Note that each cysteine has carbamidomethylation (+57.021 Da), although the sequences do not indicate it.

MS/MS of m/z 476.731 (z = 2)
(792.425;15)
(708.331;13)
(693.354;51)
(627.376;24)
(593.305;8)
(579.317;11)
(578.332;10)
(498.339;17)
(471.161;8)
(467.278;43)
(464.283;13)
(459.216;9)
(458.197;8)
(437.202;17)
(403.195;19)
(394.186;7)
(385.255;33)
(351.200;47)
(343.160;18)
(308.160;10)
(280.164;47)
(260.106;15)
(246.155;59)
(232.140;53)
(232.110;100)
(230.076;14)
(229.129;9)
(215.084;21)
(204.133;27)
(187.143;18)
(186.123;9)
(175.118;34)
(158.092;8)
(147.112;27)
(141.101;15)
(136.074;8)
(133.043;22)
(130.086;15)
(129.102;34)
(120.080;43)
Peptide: CVDNIFGK
Reliability: firm, 99%
Mods: only the fixed ones | Monoisotopic mass: 951.4484 Da | Matched intensity: 49% | Bond coverage: 7 of 7 | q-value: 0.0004 | Protein's organism: Caenorhabditis elegans | Residues whose order the peaks leave open: none
Peak annotations: 120.080 -> F immonium; 129.102 -> y1-H2O; 130.086 -> y1-NH3; 133.043 -> a1; 147.112 -> y1; 186.123 -> y2-H2O; 204.133 -> y2; 230.076 -> internal DN; 232.110 -> a2; 260.106 -> b2; 343.160 -> internal DNI; 351.200 -> y3; 464.283 -> y4; 471.161 -> b4-H2O; 578.332 -> y5; 693.354 -> y6; 792.425 -> y7

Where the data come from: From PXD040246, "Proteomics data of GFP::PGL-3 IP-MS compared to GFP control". Source organism: Caenorhabditis elegans. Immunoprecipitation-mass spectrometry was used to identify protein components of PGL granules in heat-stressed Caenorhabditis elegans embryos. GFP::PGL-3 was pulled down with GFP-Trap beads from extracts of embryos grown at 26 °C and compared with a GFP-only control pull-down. Sample details: material: embryos; treatment: heat stress (26 °C); extract: GFP-Trap immunoprecipitation. The digesting enzyme was trypsin. Instrument and fragmentation method: Orbitrap Exploris 480, HCD.